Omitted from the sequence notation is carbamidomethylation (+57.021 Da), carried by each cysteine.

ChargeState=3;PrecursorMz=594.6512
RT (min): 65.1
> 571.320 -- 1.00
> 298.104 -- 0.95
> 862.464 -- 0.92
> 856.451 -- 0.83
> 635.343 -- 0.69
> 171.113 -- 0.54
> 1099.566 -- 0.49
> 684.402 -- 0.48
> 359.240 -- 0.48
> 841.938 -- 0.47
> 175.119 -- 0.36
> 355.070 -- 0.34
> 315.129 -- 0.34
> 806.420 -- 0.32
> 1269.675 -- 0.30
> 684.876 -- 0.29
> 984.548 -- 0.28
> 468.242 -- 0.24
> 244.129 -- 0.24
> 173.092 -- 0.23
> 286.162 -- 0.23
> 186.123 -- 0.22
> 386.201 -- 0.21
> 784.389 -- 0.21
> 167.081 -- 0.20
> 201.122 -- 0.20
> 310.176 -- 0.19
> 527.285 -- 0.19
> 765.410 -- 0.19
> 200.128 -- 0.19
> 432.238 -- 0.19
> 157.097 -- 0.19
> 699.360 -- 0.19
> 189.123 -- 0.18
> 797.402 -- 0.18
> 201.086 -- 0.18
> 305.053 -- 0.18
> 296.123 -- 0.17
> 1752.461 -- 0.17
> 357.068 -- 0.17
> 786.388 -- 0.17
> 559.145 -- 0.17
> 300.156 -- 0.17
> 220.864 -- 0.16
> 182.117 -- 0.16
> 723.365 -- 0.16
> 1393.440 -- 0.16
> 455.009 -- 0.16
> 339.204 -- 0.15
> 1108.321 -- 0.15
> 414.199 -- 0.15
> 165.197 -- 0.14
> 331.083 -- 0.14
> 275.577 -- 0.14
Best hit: VAENVGIDKGDIPDLAR - confident
Modifications: none
Explained intensity: 55%
Bond coverage: 12 of 16
Residues whose order the peaks leave open: G6-I7, G10-D11, P13-D14, L15-A16
Labelled peaks:
175.119 → y1
359.240 → y3
571.320 → y5
286.162 → y5^2
684.402 → y6
856.451 → y8
984.548 → y9
1099.566 → y10
1269.675 → y12
635.343 → y12^2
684.876 → y13^2
806.420 → y15^2
841.938 → y16^2
171.113 → b2
300.156 → b3
414.199 → b4
386.201 → a4
157.097 → int. VG
173.092 → int. AE-CO
186.123 → int. KG
201.086 → int. AE
244.129 → int. DK
315.129 → int. AEN

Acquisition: Organisms in this study: Homo sapiens and Doryteuthis pealeii. Digestion of the proteins employed trypsin. Fragmentation: HCD; instrument: Orbitrap Exploris 480.